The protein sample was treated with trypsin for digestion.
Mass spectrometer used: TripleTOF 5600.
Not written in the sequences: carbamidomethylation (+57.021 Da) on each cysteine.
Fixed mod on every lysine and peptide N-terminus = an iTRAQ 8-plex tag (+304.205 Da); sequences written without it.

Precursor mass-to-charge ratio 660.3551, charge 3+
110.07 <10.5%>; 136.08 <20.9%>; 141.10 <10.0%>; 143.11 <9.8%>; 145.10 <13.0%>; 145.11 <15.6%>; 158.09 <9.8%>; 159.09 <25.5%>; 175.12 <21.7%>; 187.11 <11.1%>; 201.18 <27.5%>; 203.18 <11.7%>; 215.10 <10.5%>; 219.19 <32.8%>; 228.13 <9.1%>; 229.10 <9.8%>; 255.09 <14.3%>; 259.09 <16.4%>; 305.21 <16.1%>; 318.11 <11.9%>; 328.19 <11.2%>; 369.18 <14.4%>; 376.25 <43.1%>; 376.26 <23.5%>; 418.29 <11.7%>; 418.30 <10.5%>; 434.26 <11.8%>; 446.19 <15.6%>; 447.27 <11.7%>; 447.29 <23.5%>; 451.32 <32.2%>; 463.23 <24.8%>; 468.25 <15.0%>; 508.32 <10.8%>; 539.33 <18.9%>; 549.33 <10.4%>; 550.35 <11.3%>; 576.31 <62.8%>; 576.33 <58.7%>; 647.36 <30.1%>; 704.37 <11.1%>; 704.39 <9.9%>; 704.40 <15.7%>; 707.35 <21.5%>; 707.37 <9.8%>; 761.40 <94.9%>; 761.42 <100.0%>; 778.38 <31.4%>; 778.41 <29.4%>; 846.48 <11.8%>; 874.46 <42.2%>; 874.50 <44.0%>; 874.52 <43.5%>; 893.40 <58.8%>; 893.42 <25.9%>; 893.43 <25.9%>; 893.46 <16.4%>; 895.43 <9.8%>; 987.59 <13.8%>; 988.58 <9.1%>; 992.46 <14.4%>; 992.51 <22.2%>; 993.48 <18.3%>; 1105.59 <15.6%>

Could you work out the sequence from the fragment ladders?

The precursor ion (m/z 660.3551, charge 3+) has a neutral mass of 1978.043 Da.

Stepping through the y ions from the C-terminus, beginning from water plus a proton (19.018):
y1 175.12: +156.10 = R
y(n) 463.23: +288.11 = a stretch of undetermined residues
y(n) 576.31: +113.08 = L/I
y(n) 707.35: +131.04 = M
y(n) 778.38: +71.03 = A
y(n) 893.42: +115.04 = D
Difference between MH+ and the last y ion: 1085.63 = a stretch of undetermined residues

b fragments, read from the N-terminus, starting with one proton (1.007):
b1 376.25: +375.24 = A with the terminal +304.21
b2 447.29: +71.04 = A
b3 576.33: +129.04 = E
b4 647.36: +71.03 = A
b5 704.39: +57.03 = G
b6 761.42: +57.03 = G
b7 874.50: +113.08 = L/I
b8 987.59: +113.09 = L/I

Between the cleavages of b 987.59 and y 893.42, by the precursor mass: 99.05 = V

That gives AAEAGGLLVDAML[gap 288.11]R; these steps do not settle the rest. L = Leu or Ile.

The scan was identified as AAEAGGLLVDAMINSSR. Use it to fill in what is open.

Gap 288.11 -> NSS (288.107)
Peptide mass: 1978.046 Da (calculated).

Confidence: 0.99
Marked peaks:
mz,ion
158.09,y(1)-NH3
175.12,y(1)
228.13,internal-GGL
305.21,whole tag
318.11,internal-DAM
328.19,internal-LVD
376.25,b(1)
446.19,y(4)-NH3
447.29,b(2)
463.23,y(4)
576.31,y(5)
576.33,b(3)
647.36,b(4)
704.39,b(5)
707.35,y(6)
761.42,b(6)
778.38,y(7)
874.50,b(7)
893.42,y(8)
987.59,b(8)